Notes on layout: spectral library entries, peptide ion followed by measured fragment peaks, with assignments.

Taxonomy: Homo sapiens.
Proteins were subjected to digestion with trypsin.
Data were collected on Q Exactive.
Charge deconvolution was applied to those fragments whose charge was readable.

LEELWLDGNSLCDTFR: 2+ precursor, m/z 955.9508
102.056, 6 <Imm-E>
110.072, 3
110.144, 2
120.081, 15 <Imm-F>
129.102, 4
130.065, 4
131.133, 2
136.076, 4
140.844, 2
141.102, 4
144.595, 3
147.603, 2
159.091, 45 <Imm-W>
174.648, 2
175.119, 25 <y1>
187.087, 4
197.128, 11
215.139, 47 <a2>
227.103, 4
243.134, 84 <b2>
259.093, 13 <internal EE>
272.174, 14 <internal LW-CO>
287.104, 4
295.940, 3
300.170, 19 <internal LW>
322.185, 3 <y2>
326.173, 3
354.166, 10 <b3-H2O>
372.176, 82 <b3>
393.183, 3
411.202, 3 <internal ELW-H2O>
413.248, 3
423.235, 34 <y3>
429.213, 13 <internal ELW>
440.242, 3
457.263, 4 <a4>
485.261, 23 <b4>
538.259, 4 <y4>
540.246, 4
542.292, 3 <internal ELWL>
558.253, 5 <internal EELW>
641.268, 6 <y5>
671.337, 16 <b5>
754.352, 5 <y6>
768.204, 3
784.417, 3 <b6>
841.383, 11 <y7>
1012.451, 77 <y9>
1052.186, 3
1110.447, 3 <y10-NH3>
1127.271, 3
1127.479, 100 <y10>
1211.620, 11
1240.564, 93 <y11>
1242.547, 6
1426.629, 58 <y12>
1496.886, 3
Confidence: 99%